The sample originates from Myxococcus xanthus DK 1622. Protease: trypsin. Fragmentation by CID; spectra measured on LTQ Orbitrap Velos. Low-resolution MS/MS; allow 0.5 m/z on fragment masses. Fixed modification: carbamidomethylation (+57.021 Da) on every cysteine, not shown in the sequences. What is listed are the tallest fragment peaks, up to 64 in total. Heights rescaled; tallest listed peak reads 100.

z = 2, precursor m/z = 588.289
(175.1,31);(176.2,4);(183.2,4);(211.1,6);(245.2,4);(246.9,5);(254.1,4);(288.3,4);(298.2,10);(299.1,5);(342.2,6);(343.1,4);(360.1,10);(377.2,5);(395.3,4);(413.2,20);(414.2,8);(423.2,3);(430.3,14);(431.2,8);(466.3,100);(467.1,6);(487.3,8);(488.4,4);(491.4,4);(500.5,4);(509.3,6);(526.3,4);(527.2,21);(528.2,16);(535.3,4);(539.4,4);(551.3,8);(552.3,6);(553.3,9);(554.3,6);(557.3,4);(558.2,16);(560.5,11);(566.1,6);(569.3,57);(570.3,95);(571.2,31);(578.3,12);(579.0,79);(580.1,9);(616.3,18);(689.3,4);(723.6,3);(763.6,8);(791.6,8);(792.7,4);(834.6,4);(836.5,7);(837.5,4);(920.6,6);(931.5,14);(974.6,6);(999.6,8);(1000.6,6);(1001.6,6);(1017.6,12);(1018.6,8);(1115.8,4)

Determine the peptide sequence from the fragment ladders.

The precursor has m/z 588.289 and charge 2+, which gives a neutral mass of 1174.563 Da.

The y series goes from the C-terminus, and its starting value is water plus a proton (19.018):
y1 175.1: +156.1 = R
y2 288.3: +113.2 = L/I
y4 487.3: +199.0 = perhaps A + K/Q (order unknown)
y5 616.3: +129.0 = E
y6 763.6: +147.3 = F
y8 931.5: +167.9 = perhaps A + P (order unknown)
The last y ion falls 244.1 short of MH+, which corresponds to perhaps D + E, or F + P, or L/I + M, or M(+15.99) + P (order unknown)

b-ion ladder, read starting at the N-terminus, from a single proton (1.007):
b2 245.2: +244.2 = perhaps D + E, or F + P, or L/I + M, or M(+15.99) + P (order unknown)
b3 342.2: +97.0 = P
b4 413.2: +71.0 = A
b6 689.3: +276.1 = perhaps E + F, or E + M(+15.99), or L/I + Y (order unknown)
b ion 1001.6: +312.3 = perhaps R + R
What is left from the last b ion to MH+ less water: 156.0 = R

That gives <gap 244.2>PAFE<gap 199.0>LR; these steps do not settle the rest. L stands for leucine or isoleucine, which have the same mass.

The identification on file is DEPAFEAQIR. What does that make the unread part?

The gap of 244.2 is DE, calculated 244.070.
The gap of 199.0 is AQ, calculated 199.096.
Whole peptide: calculated 1174.562 Da, measured 1174.563.

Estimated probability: 0.99
What each peak is: 175.1 = y1 | 245.2 = b2 | 288.3 = y2 | 342.2 = b3 | 395.3 = b4-H2O | 413.2 = b4 | 414.2 = b4 isotope | 466.3 = y8++ | 487.3 = y4 | 488.4 = y4 isotope | 579.0 = precursor-H2O++ | 616.3 = y5 | 689.3 = b6 | 763.6 = y6 | 931.5 = y8 | 1001.6 = b9